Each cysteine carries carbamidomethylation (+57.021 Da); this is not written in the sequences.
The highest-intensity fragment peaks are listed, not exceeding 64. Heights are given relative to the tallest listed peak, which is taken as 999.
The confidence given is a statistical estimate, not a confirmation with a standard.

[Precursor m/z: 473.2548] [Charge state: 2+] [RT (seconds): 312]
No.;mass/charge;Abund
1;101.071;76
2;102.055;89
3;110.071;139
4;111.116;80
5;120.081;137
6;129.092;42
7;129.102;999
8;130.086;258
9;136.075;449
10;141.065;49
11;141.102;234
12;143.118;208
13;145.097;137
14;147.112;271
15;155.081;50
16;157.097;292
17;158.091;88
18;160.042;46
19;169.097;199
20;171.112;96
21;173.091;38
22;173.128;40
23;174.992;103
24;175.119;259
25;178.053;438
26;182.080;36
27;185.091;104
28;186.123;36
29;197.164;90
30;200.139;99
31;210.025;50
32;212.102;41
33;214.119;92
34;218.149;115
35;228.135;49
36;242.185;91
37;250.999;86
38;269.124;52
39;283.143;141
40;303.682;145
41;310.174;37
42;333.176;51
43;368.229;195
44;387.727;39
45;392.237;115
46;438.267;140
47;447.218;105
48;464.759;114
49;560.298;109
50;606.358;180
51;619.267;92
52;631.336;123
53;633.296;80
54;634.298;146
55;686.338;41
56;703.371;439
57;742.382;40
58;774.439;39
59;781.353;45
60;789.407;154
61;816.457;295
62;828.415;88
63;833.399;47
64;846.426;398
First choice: VGGTALNDAK, probability 0.99
PTMs: none
Molecular formula: C39H68N12O15
Monoisotopic mass: 944.4927 Da
Explained intensity: 35%
Bond coverage: 9 of 9
From protein: J domain-containing protein (DDB_G0286131, Q54M91)
Taxon: Dictyostelium discoideum
Measured neutral mass: 944.495 Da
Annotation:
| m/z | ion |
|---|---|
| 147.112 | y1+ |
| 218.149 | y2+ |
| 333.176 | y3+ |
| 447.218 | y4+ |
| 560.298 | y5+ |
| 631.336 | y6+ |
| 789.407 | y8+ |
| 846.426 | y9+ |
| 157.097 | b2+ |
| 214.119 | b3+ |
| 130.086 | y1-NH3+ |
| 200.139 | y2-H2O+ |
| 828.415 | y9-H2O+ |
| 129.102 | a2+ |
| 186.123 | a3+ |

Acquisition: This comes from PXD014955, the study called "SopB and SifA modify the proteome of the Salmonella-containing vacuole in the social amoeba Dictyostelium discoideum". Organisms in this study: Dictyostelium discoideum and Salmonella enterica subsp. enterica serovar Typhimurium str. 14028S. The sample: fraction: gel slice 1. Proteolytic enzyme: trypsin. Acquisition: HCD on Q Exactive.